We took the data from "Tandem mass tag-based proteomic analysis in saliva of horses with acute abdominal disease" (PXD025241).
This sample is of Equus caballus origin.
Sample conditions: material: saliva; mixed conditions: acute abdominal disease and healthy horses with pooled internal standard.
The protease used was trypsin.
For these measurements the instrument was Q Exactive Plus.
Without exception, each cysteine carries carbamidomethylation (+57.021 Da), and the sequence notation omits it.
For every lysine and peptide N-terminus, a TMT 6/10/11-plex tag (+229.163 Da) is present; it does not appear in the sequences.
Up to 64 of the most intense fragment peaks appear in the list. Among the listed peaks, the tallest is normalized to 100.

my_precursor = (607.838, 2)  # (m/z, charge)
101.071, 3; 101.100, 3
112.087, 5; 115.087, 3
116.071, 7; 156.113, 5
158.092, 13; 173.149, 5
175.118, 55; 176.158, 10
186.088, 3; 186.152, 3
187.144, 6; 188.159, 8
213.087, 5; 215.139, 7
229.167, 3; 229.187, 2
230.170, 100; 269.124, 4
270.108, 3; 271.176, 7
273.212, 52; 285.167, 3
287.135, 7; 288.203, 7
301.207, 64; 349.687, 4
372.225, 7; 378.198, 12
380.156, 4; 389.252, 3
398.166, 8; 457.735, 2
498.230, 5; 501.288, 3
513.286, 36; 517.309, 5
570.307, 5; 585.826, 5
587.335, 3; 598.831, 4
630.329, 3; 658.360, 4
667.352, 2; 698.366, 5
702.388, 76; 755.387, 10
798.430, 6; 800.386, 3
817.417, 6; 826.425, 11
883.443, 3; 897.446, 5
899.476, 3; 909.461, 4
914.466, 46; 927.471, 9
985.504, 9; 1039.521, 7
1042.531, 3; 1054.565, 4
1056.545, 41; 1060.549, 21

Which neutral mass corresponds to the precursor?
1213.661 Da, where the mass equals 2 times (m/z − 1.00728).

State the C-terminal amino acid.
R, that is, arginine.

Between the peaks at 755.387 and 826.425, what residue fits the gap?
A gap of 71.038 fits alanine (A), residue mass 71.037.

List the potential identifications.
- APDGQGATLR (very strong)

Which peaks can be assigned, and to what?
101.071 is Q immonium; 112.087 is R-NH3 immonium; 158.092 is y1-NH3; 175.118 is y1; 186.088 is int. GQ; 187.144 is int. TL-CO; 213.087 is int. PD; 215.139 is int. TL; 230.170 is cleaved tag; 270.108 is int. PDG; 271.176 is y2-NH3; 273.212 is a1; 288.203 is y2; 301.207 is b1; 372.225 is y3-NH3; 389.252 is y3; 398.166 is int. PDGQ; 457.735 is y9++; 513.286 is b3; 517.309 is y5; 570.307 is b4; 598.831 is p-H2O++; 698.366 is b5; 702.388 is y7; 755.387 is b6; 798.430 is a7; 800.386 is y8-NH3; 817.417 is y8; 826.425 is b7; 897.446 is y9-NH3; 899.476 is a8; 909.461 is b8-H2O; 914.466 is y9; 927.471 is b8

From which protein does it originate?
BPI fold containing family A member 2 (BPIFA2, F7DU87), residues 117 to 126 (not unique: other genes encoding it, 1).